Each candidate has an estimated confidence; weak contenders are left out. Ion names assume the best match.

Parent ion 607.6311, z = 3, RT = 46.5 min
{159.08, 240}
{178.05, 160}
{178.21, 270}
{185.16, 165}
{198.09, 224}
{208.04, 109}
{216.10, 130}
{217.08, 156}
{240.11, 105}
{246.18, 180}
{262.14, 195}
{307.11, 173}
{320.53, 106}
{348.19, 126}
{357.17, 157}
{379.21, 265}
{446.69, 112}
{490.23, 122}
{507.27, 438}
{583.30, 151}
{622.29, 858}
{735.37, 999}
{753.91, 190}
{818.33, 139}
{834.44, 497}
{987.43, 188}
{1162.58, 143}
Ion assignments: 379.21 = y3 +FGR | 507.27 = y4 +Q | 622.29 = y5 +D | 735.37 = y6 +L | 834.44 = y7 +V | 987.43 = b11 | 490.23 = y4-NH3 | 216.10 = a3 | 217.08 = internal-ES | 357.17 = internal-LDQ
Putative peptide: GGESGNPSTSLVLDQFGR
Assignment confidence: probable
Modified residues: none
Monoisotopic mass: 1819.8701 Da
Backbone bonds with an ion: 5 of 17
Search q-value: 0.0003

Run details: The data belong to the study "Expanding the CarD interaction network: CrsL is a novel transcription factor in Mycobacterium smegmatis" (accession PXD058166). The sample was taken from Mycolicibacterium smegmatis. Protein cleavage by trypsin. Spectra were acquired by HCD fragmentation; the instrument was Orbitrap Fusion Lumos.